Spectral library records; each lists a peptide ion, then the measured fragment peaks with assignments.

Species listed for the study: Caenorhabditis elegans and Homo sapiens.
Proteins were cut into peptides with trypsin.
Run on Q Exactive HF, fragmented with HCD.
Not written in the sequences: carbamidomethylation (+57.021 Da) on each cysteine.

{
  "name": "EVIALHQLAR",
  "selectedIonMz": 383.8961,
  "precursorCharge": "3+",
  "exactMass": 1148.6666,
  "MZ": [84.045,84.081,86.097,87.056,101.071,102.055,104.053,110.072,110.080,112.087,115.087,116.071,120.081,122.072,123.117,129.066,129.102,130.050,130.087,134.027,136.076,138.066,138.091,141.102,142.123,143.118,147.113,155.118,156.076,156.102,157.097,157.134,158.092,159.077,159.091,166.061,169.098,170.154,171.113,171.158,173.128,175.119,177.102,183.113,184.133,185.129,185.165,187.108,187.143,197.128,200.140,201.123,205.044,205.064,210.048,211.108,213.159,214.634,215.137,218.150,223.156,234.123,244.165,246.156,246.182,251.150,260.197,266.126,266.161,276.064,279.108,284.169,284.201,285.110,288.203,295.164,304.202,312.682,322.186,341.192,359.239,365.227,369.224,387.223,396.230,404.683,404.743,428.263,439.705,450.248,461.284,470.268,487.300,567.387,620.293,624.359,654.388,689.383,737.441,808.476],
  "rel_int": [11.99,18.18,100.00,2.51,2.98,10.76,11.48,34.08,1.98,3.06,2.47,1.97,35.23,4.65,4.07,2.17,21.13,2.24,14.45,5.29,10.31,2.36,2.85,2.04,8.59,2.46,18.13,2.47,2.55,2.75,2.14,15.65,4.59,2.15,1.86,3.21,2.32,2.63,3.17,4.26,12.87,22.02,1.85,30.25,8.86,10.00,9.21,3.66,2.49,3.18,3.93,20.61,2.12,5.09,2.59,4.45,2.43,3.52,4.55,2.20,2.36,2.12,3.25,4.27,2.69,6.74,2.58,3.59,2.65,2.76,2.62,2.89,2.04,1.92,2.30,5.92,3.78,44.68,4.56,5.00,7.03,5.79,8.99,2.69,1.85,2.11,14.26,5.37,2.63,2.40,3.46,2.41,24.35,5.93,3.17,14.31,3.34,2.87,4.06,3.09],
  "ion": ["imm E-H2O","","imm L/I","","imm Q","a1","","imm H","","imm R-NH3","","","","","","","","","","","","","","","","","","","","","","int(IA-CO)","y1-NH3","","","","","","","","","y1","","","","int(IA)","int(VI-CO)","","","","","a2","","","","b2-H2O","int(VI)","","","","int(LH-CO)","","","y2","","int(LH)","","int(HQ)","","","","","","","","","","y5++","int(ALH)","","y3","","y6++","b7-H2O++","b7++","","y7++","","","int(ALHQ)","y8++","y4-NH3","y4","","","y5","","","y6","y7"]
}
Confidence: secure, 99%

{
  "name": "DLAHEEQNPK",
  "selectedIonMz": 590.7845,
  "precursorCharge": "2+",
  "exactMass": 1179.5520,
  "MZ": [84.045,84.081,86.097,87.056,99.092,101.071,101.108,102.055,110.072,112.087,113.071,115.087,116.071,120.081,128.071,128.082,129.066,129.103,130.087,133.043,143.118,144.066,147.113,157.134,158.092,159.077,169.098,171.113,173.092,173.128,175.119,178.065,180.102,183.114,185.092,185.129,186.123,187.107,197.091,197.128,199.181,201.123,204.135,209.104,213.087,214.119,215.103,216.102,224.140,226.117,226.155,227.177,228.135,229.118,230.117,231.098,232.112,239.114,240.136,241.083,241.119,242.150,244.095,244.166,258.145,261.126,261.157,262.151,269.125,276.156,287.136,301.188,304.162,313.187,315.195,354.139,375.230,376.235,390.198,437.216,441.209,448.261,473.234,476.727,486.269,515.298,527.313,529.277,546.289,556.336,558.773,566.261,572.309,573.291,638.262,744.350,791.367,820.385,881.419,920.411],
  "rel_int": [6.70,27.46,45.20,5.56,7.93,7.18,7.64,7.79,36.79,4.80,6.75,9.93,6.02,4.55,4.82,7.56,4.65,41.75,16.34,5.02,5.08,5.09,44.23,9.74,9.74,5.13,5.43,7.01,5.08,10.85,41.30,9.50,19.30,4.64,5.70,13.40,10.67,7.67,9.84,8.49,7.50,38.58,8.07,6.38,6.34,100.00,4.55,4.56,4.81,9.54,9.44,4.97,4.46,18.74,6.88,5.24,5.55,5.54,4.47,8.07,6.05,78.13,7.47,68.05,12.41,7.68,12.61,7.80,6.17,14.29,5.79,8.04,28.80,17.88,10.48,5.73,4.73,7.16,9.36,4.94,30.33,5.08,6.84,9.55,6.98,13.23,4.45,6.13,78.25,5.79,8.34,6.99,19.91,11.91,5.42,12.42,9.46,4.57,7.26,12.25],
  "ion": ["imm E-H2O","imm K-NH3","imm L/I","imm N","","imm Q","imm K","imm E","imm H","","","","","","","","","y1-H2O","y1-NH3","","","","y1","","","","","","","","","","","","","","","","","","","a2","","","","","","","","","y2-H2O","","","b2","","","","","","","","","","y2","","","","","","","","","","","","","","","","b4","y7++","","","y8++","y4","","","","","","","b5","","","","y6","","","y7",""]
}
Confidence: secure, 99%

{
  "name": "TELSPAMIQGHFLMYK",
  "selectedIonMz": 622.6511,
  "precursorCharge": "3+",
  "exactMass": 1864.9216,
  "MZ": [129.102,130.066,130.087,136.076,140.070,141.102,147.113,157.098,157.134,158.081,159.078,159.092,168.066,169.097,170.045,173.129,175.120,185.092,185.129,185.166,187.072,187.109,197.128,199.180,201.124,203.086,203.103,211.145,213.087,213.160,215.139,217.137,229.121,231.098,243.133,245.133,251.150,256.130,260.088,272.172,273.134,291.167,300.135,301.134,310.177,311.176,312.154,326.173,331.128,341.221,342.153,344.184,359.173,370.180,385.227,387.171,390.237,413.218,441.218,444.209,469.246,484.259,498.263,500.258,504.276,554.300,583.299,619.308,634.321,660.687,669.841,670.343,701.381,714.341,718.373,718.870,735.357,742.410,761.880,775.396,799.432,816.482,827.424,838.416,875.469,877.402,882.419,895.450,945.524,946.493,995.514,1005.497,1006.486,1023.501,1061.520,1136.595,1141.585,1267.619,1338.663,1339.646],
  "rel_int": [24.77,7.95,17.33,18.03,26.22,18.47,28.74,10.49,8.33,4.04,5.62,14.66,18.57,45.17,5.33,10.64,10.54,26.56,4.28,5.94,4.51,4.35,4.82,5.02,15.83,4.19,100.00,5.18,5.86,6.24,6.54,8.88,5.12,92.48,5.41,5.31,5.06,22.91,7.62,6.28,13.59,10.65,24.27,4.66,21.00,6.46,4.44,5.91,6.21,4.72,5.86,6.96,4.33,24.05,5.66,6.65,4.23,5.15,9.98,4.04,4.05,5.18,6.50,4.49,4.25,7.95,8.84,9.23,5.44,7.20,5.09,5.41,8.69,6.28,12.52,12.88,5.00,5.09,5.80,29.64,10.23,5.83,5.69,5.61,5.16,4.81,4.72,16.60,9.23,5.71,6.68,5.22,9.02,14.58,5.10,13.90,4.03,7.81,5.79,4.86],
  "ion": ["y1-H2O","","y1-NH3","imm Y","","","y1","","","","","","","","","","","","","","","","","","","","a2","","b2-H2O","","","","","b2","","","","int(SPA)","","","","","","","y2","","","b3-H2O","","","","b3","","","","int(SPAM)","","","y3","","","","","","","y4","","","y10++","","y11++","y11++ M+1","y5","","y12++","y12++ M+1","","","y13++","","","","","y6","","","","y7","","","","","y8-NH3","y8","","y9","","y10","y11",""]
}
Confidence: secure, 99%

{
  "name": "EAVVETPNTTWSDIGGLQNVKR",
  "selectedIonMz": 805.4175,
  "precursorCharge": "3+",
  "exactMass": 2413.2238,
  "MZ": [169.097,171.113,171.150,173.092,175.120,183.077,183.149,187.108,197.129,199.145,199.180,201.087,201.122,204.134,210.054,211.145,212.104,213.087,215.140,221.092,227.176,228.135,229.118,243.134,244.093,249.161,254.151,277.155,279.097,282.145,295.142,300.155,303.214,312.157,313.151,330.168,334.176,340.260,349.184,353.220,378.171,381.215,396.188,399.226,414.198,497.238,505.278,506.272,507.213,516.324,572.289,582.268,592.304,638.290,644.384,663.343,737.395,776.431,788.425,802.339,814.487,845.422,848.434,871.512,884.471,884.957,890.466,891.473,893.468,894.458,919.466,922.409,934.980,943.998,977.502,978.508,979.498,984.605,985.586,990.508,999.508,1008.516,1048.530,1049.543,1058.042,1099.645,1100.616,1103.584,1105.562,1106.562,1186.656,1232.630,1268.635,1269.628,1372.735,1382.719,1473.792,1474.774,1574.829,1785.940],
  "rel_int": [9.22,7.98,19.78,42.04,44.21,22.40,13.33,10.40,8.29,15.75,54.83,100.00,19.47,7.31,8.57,11.04,21.17,9.80,18.71,8.68,95.61,9.74,39.99,13.04,6.88,21.51,18.20,8.72,19.49,21.59,10.22,54.15,10.31,8.61,19.12,10.88,10.98,19.57,14.38,18.19,12.57,16.24,11.47,7.32,13.90,7.90,7.89,6.63,11.93,13.18,7.95,6.78,20.87,9.77,12.93,31.37,9.05,10.66,8.75,14.23,14.77,11.00,9.15,62.70,17.19,20.23,12.12,15.34,91.80,11.53,12.82,8.62,11.88,36.28,21.35,28.76,9.79,37.18,10.38,27.64,11.29,20.97,10.33,23.61,10.81,15.82,11.32,7.77,37.30,72.90,55.27,7.32,23.41,75.49,39.43,17.11,26.17,10.61,14.07,6.63],
  "ion": ["","int(AV)","int(VV-CO)","a2","y1","b2-H2O","","","","int(VV)","","b2","int(VE-CO)","","","","int(PN)","","","","","int(IGG)","int(VE)","","","","","","","b3-H2O","int(TPN-H2O)","b3","y2","int(VET-H2O)","int(TPN)","int(VET)","","","","","","b4-H2O","","b4","int(TPNT)","","","","","y4","","","","","y5","","y13++","","","","y7","","","y8","y16-H2O++","y16-NH3++","","","y16++","","","","y17-H2O++","y17++","","","","y9","","","y18-H2O++","y18++","","y19-NH3++","y19++","","","","","","y11","","","","y12","","y13","","y14","y16"]
}
Confidence: secure, 99%

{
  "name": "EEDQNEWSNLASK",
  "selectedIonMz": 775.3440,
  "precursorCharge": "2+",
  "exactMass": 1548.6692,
  "MZ": [110.072,112.051,120.081,129.066,129.103,130.050,130.066,130.086,133.061,136.062,136.076,143.118,147.076,147.113,152.057,157.097,159.077,159.092,166.086,169.133,171.113,175.120,181.061,185.128,197.129,198.088,199.072,199.181,201.124,210.059,212.104,213.087,216.098,218.150,226.082,227.065,227.175,228.134,231.097,232.141,234.145,240.098,241.080,244.093,254.150,258.109,259.093,260.196,299.174,300.119,305.182,307.143,311.136,312.049,315.165,331.232,338.097,341.108,355.125,356.110,358.133,368.195,373.136,386.206,390.198,418.265,425.215,426.215,484.169,496.257,497.254,512.213,513.211,527.240,532.308,594.263,595.255,598.207,611.278,612.281,619.340,637.275,658.739,658.880,727.255,747.346,757.391,787.392,805.426,904.469,905.475,906.477,934.463,986.406,987.417,1048.512,1212.589,1213.562,1220.633,1291.642],
  "rel_int": [36.18,43.77,23.99,21.73,44.02,7.34,9.61,31.47,20.86,54.25,20.56,56.74,11.46,47.49,48.17,7.93,10.89,12.79,36.99,13.64,43.99,13.38,7.34,6.71,22.09,7.82,8.94,28.44,7.43,12.94,6.22,15.06,9.90,9.90,13.34,11.07,12.92,9.68,25.39,6.54,48.71,36.50,32.84,34.77,9.74,13.68,15.06,8.47,6.22,6.53,43.09,15.43,16.94,12.42,10.42,7.09,9.82,6.77,14.16,24.41,6.58,17.21,14.75,8.96,10.11,15.95,16.70,18.19,8.55,9.61,18.37,6.45,16.87,6.60,18.09,14.31,19.76,9.91,35.82,100.00,54.54,11.23,13.60,9.92,12.06,10.34,8.27,7.63,56.98,9.19,12.21,16.04,20.04,21.17,22.45,25.85,7.12,15.65,9.02,10.83],
  "ion": ["","","","","y1-H2O","","","y1-NH3","","","","","","y1","","","","imm W","","","","","","","","","","","","","","","","","","","","","a2","","y2","","b2-H2O","","","","b2","","int(NLA)","","y3","","","","int(SNL)","","","","int(EDQ-H2O)","b3-H2O","int(DQN)","","int(EDQ)","int(SNLA)","","y4","","","b4-H2O","","","","","","y5","","","b5-H2O","","","y6","","","","b6-H2O","","","","y7","","","","y8","","","y9","","","",""]
}
Confidence: secure, 99%